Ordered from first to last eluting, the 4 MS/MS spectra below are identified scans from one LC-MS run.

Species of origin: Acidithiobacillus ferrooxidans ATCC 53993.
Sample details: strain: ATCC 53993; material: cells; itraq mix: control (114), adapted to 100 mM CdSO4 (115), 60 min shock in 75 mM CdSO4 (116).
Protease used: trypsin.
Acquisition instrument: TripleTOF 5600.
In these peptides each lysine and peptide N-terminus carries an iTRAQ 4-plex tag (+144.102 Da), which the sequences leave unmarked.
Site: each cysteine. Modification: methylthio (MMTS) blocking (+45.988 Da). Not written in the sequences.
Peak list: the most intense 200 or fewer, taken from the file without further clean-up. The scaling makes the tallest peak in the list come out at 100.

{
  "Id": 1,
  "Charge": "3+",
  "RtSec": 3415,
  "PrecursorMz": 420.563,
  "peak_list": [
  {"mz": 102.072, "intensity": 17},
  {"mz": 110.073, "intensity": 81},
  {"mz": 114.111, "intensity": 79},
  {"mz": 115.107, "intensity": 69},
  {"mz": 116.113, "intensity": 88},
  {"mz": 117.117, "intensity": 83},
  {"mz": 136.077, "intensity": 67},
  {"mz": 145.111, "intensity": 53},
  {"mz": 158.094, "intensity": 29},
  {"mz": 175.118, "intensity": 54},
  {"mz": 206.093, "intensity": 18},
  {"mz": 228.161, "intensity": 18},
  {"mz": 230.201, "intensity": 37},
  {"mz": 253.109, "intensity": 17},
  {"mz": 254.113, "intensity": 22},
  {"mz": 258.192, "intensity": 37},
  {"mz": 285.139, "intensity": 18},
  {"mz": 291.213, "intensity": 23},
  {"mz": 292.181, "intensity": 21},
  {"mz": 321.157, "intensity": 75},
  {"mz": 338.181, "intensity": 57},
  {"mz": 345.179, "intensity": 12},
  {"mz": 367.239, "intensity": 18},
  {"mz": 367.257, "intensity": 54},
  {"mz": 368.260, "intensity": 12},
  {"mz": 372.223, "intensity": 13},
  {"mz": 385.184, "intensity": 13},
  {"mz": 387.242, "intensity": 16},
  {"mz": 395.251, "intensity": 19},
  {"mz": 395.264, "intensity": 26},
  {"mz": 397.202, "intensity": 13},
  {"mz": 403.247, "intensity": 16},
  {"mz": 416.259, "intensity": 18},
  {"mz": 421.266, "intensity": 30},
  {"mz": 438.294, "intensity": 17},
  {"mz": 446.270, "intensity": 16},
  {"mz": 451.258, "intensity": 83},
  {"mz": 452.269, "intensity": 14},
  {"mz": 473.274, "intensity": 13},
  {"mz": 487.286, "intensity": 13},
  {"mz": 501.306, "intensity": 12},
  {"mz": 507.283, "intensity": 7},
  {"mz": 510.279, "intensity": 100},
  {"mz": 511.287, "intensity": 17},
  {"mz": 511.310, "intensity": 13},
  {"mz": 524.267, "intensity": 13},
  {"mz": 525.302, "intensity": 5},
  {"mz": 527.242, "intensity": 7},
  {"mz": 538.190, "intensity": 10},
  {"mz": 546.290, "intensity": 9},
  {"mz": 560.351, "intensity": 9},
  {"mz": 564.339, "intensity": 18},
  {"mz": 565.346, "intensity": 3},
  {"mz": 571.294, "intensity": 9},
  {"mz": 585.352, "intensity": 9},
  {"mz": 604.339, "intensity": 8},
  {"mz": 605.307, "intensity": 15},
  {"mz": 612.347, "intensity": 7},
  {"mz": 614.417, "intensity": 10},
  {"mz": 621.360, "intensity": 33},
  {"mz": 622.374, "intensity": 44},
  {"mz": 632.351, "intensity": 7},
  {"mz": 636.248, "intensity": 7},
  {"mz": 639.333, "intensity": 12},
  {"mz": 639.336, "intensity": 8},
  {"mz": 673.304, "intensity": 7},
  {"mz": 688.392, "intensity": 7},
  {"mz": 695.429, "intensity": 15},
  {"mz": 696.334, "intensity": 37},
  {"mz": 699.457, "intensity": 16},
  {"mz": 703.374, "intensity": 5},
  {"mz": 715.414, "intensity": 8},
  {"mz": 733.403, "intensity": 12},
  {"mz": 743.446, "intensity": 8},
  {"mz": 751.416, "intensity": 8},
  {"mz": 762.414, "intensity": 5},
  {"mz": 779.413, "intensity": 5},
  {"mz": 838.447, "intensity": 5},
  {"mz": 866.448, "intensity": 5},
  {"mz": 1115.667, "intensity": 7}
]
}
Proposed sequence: LHDEGLIYR
Match probability: 99%
Could also be: -
Explained peaks: 110.073: Imm-H, 114.111: tag reporter, 115.107: tag reporter, 116.113: tag reporter, 117.117: tag reporter, 136.077: Imm-Y, 145.111: whole tag, 158.094: y1-NH3, 175.118: y1, 230.201: a1, 258.192: b1, 321.157: y2-NH3, 338.181: y2, 367.257: a2, 368.260: a2 isotope, 395.251: b2, 451.258: y3, 510.279: b3, 511.287: b3 isotope, 564.339: y4, 565.346: y4 isotope, 604.339: y5-NH3, 621.360: y5, 639.333: b4, 696.334: b5

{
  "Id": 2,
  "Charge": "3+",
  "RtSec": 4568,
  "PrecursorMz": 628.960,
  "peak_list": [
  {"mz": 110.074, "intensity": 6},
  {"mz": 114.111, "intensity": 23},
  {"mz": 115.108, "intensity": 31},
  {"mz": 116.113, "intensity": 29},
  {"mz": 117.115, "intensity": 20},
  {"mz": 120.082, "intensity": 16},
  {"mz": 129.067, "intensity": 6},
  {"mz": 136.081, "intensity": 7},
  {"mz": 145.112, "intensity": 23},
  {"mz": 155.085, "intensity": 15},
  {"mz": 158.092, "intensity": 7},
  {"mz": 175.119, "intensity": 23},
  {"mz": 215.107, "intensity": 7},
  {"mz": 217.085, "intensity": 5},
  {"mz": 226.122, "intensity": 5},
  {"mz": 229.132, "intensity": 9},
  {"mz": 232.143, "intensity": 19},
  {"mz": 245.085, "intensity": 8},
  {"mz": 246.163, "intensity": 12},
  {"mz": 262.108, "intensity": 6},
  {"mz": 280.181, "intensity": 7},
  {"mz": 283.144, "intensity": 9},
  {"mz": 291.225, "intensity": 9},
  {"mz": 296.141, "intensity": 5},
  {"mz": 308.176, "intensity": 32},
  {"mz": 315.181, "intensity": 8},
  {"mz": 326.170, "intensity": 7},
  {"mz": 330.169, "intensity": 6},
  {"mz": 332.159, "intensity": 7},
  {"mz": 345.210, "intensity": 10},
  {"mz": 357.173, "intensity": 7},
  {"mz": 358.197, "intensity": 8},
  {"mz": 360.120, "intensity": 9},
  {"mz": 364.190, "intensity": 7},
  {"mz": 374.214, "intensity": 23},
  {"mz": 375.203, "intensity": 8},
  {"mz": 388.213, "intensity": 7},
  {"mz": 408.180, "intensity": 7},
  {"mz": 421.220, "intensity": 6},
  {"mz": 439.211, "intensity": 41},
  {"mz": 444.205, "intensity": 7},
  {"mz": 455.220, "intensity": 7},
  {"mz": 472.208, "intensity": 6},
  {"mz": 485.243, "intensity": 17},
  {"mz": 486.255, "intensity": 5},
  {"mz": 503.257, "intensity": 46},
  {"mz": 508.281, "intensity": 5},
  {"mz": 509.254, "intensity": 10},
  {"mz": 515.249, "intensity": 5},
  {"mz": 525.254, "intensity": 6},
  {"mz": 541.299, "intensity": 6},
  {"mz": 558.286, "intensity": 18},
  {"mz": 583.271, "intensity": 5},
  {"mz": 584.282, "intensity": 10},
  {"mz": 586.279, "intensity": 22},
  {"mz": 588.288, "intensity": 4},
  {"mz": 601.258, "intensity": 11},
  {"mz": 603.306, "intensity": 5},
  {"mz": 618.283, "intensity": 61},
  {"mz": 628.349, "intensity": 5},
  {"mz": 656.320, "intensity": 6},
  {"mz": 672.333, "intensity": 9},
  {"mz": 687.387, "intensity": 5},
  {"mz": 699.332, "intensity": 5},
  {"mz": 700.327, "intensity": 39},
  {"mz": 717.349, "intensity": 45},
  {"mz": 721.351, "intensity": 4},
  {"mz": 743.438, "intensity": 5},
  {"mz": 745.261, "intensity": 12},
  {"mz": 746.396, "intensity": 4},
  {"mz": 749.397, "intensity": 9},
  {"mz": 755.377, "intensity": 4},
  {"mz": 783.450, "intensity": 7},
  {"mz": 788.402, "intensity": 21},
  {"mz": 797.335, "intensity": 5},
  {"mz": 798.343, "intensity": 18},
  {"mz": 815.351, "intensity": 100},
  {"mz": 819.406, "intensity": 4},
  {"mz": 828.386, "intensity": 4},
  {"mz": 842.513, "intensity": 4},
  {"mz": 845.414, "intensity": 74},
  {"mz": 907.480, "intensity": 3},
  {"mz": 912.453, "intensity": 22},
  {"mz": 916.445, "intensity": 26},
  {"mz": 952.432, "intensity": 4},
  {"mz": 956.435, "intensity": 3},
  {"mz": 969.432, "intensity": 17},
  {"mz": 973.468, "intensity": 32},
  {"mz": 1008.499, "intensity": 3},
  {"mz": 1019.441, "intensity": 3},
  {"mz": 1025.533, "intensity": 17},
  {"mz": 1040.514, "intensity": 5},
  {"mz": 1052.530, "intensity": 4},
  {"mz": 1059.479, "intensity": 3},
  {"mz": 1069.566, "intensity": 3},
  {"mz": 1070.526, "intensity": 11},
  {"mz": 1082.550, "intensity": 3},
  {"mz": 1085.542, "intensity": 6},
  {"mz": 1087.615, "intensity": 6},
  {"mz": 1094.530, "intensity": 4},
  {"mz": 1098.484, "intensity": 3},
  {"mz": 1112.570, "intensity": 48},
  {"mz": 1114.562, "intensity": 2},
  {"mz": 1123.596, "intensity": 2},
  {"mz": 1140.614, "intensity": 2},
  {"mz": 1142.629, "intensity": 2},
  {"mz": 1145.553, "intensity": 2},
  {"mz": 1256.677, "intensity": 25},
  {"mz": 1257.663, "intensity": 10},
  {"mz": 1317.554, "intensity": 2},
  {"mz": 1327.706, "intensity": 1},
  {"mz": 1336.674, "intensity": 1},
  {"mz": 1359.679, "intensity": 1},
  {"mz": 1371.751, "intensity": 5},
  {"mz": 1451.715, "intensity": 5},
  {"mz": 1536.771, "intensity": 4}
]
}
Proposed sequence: YMFNDPGAGAVDEQAR
Match probability: 99%
Could also be: -
Explained peaks: 114.111: tag reporter, 115.108: tag reporter, 116.113: tag reporter, 117.115: tag reporter, 120.082: Imm-F, 129.067: int. GA, 158.092: y1-NH3, 175.119: y1, 229.132: y2-NH3, 280.181: a1, 308.176: b1, 374.214: y3, 439.211: b2, 485.243: y4-H2O, 503.257: y4, 558.286: a3, 584.282: y12-H2O++, 586.279: b3, 601.258: y5-NH3, 618.283: y5, 672.333: a4, 699.332: y6-H2O, 700.327: b4, 717.349: y6, 788.402: y7, 797.335: b5-H2O, 815.351: b5, 828.386: y8-NH3, 845.414: y8, 916.445: y9, 956.435: y10-NH3, 969.432: b7, 973.468: y10, 1070.526: y11

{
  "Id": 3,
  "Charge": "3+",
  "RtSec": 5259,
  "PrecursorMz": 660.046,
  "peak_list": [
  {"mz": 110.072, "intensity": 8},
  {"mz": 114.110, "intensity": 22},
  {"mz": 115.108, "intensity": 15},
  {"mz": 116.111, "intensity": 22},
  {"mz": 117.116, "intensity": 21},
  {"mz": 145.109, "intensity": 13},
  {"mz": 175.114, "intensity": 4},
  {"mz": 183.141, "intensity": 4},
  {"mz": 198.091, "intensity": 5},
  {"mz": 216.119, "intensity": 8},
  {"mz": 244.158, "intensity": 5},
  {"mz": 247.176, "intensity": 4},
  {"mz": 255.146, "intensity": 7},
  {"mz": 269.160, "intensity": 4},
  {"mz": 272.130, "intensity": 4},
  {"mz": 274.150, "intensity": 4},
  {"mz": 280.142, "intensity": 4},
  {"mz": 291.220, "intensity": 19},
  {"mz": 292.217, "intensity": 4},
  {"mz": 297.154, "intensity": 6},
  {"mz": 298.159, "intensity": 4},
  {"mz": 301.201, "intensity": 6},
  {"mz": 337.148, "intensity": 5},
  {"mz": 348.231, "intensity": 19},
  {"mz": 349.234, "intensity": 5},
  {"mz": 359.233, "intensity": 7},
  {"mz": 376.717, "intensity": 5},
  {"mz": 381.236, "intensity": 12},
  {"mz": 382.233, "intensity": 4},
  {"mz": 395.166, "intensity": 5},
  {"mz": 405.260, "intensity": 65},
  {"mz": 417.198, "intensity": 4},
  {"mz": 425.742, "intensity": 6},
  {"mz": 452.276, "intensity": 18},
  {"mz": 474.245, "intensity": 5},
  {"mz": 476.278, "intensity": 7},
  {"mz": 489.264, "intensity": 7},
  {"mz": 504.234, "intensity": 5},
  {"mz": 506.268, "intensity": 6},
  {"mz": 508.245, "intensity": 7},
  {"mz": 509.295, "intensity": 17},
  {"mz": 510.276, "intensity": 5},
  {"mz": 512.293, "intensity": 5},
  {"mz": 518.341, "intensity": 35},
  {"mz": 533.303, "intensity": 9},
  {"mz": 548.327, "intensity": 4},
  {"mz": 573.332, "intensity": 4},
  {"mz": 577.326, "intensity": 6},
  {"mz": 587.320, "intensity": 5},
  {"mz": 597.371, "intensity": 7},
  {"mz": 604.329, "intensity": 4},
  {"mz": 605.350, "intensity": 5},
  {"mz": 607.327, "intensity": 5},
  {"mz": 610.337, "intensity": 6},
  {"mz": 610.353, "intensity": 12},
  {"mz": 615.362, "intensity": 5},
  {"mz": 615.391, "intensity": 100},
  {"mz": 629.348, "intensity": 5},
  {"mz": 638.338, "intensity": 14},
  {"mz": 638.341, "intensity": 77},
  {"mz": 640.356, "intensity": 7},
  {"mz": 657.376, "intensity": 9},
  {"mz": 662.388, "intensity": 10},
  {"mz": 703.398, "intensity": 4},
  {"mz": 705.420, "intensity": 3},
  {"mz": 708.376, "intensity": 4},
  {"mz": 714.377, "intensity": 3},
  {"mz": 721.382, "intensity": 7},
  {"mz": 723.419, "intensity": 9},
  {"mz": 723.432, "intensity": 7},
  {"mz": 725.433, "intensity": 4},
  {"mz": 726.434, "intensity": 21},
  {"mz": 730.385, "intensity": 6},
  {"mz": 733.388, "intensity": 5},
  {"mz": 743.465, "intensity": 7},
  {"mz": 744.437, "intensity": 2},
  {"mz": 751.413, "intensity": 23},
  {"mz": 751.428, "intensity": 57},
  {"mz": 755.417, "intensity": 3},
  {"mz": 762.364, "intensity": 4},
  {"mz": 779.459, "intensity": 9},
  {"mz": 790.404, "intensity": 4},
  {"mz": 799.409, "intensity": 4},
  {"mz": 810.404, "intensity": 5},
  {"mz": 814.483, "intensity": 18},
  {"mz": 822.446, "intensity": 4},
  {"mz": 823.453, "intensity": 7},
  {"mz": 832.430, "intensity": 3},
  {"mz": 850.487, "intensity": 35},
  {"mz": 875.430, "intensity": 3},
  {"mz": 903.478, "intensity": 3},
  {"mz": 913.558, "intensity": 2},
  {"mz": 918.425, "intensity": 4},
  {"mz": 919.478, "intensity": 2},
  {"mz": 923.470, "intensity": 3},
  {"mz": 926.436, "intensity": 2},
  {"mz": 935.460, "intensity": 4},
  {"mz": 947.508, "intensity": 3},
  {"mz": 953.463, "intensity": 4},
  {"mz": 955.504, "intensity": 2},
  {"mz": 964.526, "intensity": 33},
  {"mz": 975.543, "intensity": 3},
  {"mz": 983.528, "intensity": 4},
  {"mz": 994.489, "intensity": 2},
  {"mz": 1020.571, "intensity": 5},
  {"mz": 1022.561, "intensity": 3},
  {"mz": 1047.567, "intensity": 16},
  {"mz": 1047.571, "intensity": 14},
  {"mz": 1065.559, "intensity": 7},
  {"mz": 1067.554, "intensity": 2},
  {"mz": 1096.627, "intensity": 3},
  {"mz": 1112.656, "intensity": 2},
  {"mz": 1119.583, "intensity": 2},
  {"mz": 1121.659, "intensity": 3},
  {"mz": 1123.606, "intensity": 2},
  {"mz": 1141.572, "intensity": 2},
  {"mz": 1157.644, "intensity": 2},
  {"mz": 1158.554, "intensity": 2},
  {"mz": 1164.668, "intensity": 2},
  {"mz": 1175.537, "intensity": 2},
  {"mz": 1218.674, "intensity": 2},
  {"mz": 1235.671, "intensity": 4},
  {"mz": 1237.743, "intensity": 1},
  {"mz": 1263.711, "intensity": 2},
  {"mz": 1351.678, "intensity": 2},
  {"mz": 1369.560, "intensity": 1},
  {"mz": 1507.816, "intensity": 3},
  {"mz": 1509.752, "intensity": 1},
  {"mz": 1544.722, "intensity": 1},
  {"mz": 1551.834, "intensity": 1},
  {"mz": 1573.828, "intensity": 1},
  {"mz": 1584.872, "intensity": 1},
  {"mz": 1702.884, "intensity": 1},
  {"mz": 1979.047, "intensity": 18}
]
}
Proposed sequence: VHAGELVNTVAQPLGGK
Match probability: 99%
Could also be: -
Explained peaks: 110.072: Imm-H, 114.110: tag reporter, 115.108: tag reporter, 116.111: tag reporter, 117.116: tag reporter, 145.109: whole tag, 255.146: b4++, 291.220: y1, 297.154: int. AQP, 348.231: y2, 349.234: y2 isotope, 381.236: b2, 395.166: int. HAGE, 405.260: y3, 425.742: b7++, 452.276: b3, 509.295: b4, 518.341: y4, 533.303: b9++, 605.350: y11-H2O++, 610.337: a5, 615.391: y5, 638.338: b5, 662.388: y12-NH3++, 726.434: y6-NH3, 743.465: y6, 751.428: b6, 755.417: y14-NH3++, 814.483: y7, 850.487: b7, 913.558: y8, 947.508: b8-NH3, 964.526: b8, 1047.571: b9-H2O, 1065.559: b9, 1164.668: b10, 1218.674: b11-NH3, 1235.671: b11

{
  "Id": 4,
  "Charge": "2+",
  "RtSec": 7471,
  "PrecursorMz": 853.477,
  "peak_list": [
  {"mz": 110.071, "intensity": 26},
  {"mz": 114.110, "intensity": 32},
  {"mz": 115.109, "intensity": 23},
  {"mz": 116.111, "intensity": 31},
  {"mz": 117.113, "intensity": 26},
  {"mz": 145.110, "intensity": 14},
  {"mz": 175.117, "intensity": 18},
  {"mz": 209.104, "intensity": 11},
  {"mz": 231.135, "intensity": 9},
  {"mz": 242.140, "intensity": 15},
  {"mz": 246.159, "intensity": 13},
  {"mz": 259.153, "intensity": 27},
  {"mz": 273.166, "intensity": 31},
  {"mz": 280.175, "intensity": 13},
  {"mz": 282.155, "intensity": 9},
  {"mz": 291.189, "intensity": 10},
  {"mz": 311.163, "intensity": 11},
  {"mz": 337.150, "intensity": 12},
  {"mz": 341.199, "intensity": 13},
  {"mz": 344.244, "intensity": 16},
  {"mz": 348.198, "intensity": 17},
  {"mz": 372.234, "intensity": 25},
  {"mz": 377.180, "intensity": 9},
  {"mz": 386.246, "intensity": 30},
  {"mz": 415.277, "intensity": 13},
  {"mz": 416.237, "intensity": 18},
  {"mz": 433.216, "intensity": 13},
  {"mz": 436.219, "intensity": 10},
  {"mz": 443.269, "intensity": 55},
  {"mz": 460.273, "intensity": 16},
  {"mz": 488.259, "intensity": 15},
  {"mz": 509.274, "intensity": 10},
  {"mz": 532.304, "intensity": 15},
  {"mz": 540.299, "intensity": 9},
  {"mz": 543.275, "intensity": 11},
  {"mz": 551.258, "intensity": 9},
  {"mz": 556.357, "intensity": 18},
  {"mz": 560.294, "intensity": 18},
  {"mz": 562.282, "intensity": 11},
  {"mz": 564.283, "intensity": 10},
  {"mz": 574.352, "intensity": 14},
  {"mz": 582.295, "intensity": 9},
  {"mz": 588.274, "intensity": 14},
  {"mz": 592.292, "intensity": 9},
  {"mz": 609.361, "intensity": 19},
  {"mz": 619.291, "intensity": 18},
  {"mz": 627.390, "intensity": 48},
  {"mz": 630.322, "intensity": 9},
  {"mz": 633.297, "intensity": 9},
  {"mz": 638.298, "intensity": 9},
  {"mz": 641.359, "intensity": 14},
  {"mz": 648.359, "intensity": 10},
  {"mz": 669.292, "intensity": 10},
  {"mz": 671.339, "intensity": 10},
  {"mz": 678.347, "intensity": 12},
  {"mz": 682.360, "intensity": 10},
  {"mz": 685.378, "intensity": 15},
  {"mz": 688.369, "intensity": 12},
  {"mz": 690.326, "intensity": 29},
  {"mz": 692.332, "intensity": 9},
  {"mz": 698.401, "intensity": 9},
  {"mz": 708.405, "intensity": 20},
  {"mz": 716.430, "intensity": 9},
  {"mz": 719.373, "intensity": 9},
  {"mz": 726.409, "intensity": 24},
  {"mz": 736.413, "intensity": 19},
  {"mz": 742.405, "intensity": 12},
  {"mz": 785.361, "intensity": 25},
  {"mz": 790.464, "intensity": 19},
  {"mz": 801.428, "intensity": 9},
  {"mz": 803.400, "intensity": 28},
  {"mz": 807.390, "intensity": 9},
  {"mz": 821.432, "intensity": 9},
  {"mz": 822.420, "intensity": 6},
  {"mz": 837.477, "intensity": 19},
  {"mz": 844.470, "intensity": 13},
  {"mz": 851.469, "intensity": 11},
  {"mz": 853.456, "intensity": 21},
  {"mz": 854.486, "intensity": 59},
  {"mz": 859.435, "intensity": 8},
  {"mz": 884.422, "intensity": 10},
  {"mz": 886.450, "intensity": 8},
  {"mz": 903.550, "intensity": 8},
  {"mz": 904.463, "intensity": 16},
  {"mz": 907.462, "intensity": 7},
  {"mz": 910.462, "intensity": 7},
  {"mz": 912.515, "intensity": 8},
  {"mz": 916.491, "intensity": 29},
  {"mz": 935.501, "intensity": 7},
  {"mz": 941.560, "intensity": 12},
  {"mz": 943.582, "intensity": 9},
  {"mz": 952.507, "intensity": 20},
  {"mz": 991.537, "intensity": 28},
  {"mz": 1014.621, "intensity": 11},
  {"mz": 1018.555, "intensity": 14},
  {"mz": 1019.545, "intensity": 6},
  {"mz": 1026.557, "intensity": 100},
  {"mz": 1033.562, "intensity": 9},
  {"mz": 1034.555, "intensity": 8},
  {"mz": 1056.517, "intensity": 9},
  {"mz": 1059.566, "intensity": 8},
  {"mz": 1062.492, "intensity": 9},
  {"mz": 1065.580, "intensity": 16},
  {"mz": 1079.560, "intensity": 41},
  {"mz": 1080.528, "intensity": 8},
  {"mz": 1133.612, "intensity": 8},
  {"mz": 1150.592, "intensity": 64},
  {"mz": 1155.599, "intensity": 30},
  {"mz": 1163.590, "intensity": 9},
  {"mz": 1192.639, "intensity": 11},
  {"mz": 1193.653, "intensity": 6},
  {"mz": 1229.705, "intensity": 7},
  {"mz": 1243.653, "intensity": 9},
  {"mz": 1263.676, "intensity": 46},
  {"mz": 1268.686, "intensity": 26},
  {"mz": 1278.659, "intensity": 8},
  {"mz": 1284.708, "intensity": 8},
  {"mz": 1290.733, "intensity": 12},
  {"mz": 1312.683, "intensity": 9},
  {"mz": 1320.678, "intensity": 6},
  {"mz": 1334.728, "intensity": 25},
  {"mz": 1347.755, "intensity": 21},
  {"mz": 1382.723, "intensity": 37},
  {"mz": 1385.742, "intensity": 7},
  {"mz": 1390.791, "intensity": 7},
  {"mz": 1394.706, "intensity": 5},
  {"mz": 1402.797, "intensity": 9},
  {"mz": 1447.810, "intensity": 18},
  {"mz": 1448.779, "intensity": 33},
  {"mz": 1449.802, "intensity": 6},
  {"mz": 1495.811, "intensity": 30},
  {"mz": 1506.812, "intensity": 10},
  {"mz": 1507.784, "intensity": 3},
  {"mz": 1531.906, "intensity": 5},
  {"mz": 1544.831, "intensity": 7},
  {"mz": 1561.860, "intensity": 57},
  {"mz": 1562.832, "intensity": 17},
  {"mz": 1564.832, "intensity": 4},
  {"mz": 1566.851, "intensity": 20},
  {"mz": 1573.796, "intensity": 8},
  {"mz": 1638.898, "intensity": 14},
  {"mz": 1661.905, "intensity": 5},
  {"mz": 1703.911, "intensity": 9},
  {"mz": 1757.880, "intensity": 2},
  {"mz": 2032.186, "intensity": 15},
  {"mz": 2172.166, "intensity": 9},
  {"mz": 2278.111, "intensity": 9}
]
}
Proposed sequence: NLALAYLIAGEGNSR
Match probability: 99%
Could also be: -
Explained peaks: 114.110: tag reporter, 115.109: tag reporter, 116.111: tag reporter, 117.113: tag reporter, 145.110: whole tag, 175.117: y1, 259.153: b1, 337.150: y7-NH3++, 344.244: a2, 372.234: b2, 415.277: a3, 433.216: y4, 443.269: b3, 556.357: b4, 619.291: y6, 627.390: b5, 690.326: y7, 790.464: b6, 803.400: y8, 844.470: precursor-H2O++, 903.550: b7, 916.491: y9, 1079.560: y10, 1150.592: y11, 1263.676: y12, 1334.728: y13, 1447.810: y14